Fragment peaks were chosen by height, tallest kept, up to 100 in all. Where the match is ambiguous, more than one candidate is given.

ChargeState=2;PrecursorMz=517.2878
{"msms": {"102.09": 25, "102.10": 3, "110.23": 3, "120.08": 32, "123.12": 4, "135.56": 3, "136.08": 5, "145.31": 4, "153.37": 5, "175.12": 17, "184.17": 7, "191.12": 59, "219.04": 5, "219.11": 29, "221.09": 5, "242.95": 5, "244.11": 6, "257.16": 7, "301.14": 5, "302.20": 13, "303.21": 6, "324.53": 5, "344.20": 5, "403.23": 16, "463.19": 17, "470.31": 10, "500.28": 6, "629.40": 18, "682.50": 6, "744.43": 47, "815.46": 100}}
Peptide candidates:
* AFADLLVER (confident)
Mods: none
Calculated monoisotopic mass: 1032.5604 Da
Matched intensity: 66%
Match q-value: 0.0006
Precursor neutral mass: 1032.561 Da
Annotation:
120.08	immonium F
175.12	y1
191.12	a2
219.11	b2
403.23	y3
629.40	y5
744.43	y6
815.46	y7

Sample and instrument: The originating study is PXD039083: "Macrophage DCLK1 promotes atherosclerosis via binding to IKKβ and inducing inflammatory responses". Derived from Homo sapiens. The sample: strain: HEK293T; material: cell lysate immunoprecipitate; genotype: Flag-DCLK1 overexpression; extract: co-immunoprecipitation. The digest was prepared with trypsin. Instrument = Q Exactive Plus; fragmentation = HCD.